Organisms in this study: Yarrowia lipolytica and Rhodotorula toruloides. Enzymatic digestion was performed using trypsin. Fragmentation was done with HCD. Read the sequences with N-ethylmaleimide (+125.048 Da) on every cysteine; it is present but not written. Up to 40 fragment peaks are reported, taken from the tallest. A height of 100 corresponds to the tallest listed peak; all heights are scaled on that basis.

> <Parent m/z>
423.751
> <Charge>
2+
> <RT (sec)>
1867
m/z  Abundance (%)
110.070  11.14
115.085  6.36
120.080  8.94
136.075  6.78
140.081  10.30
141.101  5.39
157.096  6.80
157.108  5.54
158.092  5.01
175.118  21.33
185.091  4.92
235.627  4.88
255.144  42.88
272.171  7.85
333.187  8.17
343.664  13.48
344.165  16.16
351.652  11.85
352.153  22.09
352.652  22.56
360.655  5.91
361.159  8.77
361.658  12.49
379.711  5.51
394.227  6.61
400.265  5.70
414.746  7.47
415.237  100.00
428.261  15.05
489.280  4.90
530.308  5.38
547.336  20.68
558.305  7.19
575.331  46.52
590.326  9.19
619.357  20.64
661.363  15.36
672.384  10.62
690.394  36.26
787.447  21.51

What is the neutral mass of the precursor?
845.487 Da; that is (m/z − 1.00728) times 2.

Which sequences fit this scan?
RASLFPR
Probability correct: 99%
Alternative assignments: none close

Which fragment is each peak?
120.080 (immonium F), 157.108 (y(1)-H2O), 158.092 (y(1)-NH3), 175.118 (y(1)), 255.144 (y(2)-NH3), 272.171 (y(2)), 400.265 (a(4)), 414.746 (parent-H2O++), 415.237 (parent-NH3++), 428.261 (b(4)), 547.336 (a(5)), 558.305 (b(5)-NH3), 575.331 (b(5)), 619.357 (y(5)), 672.384 (b(6)), 690.394 (y(6))

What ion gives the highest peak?
The peak at m/z 415.237 is assigned to parent-NH3++, which represents the whole peptide after loss of ammonia.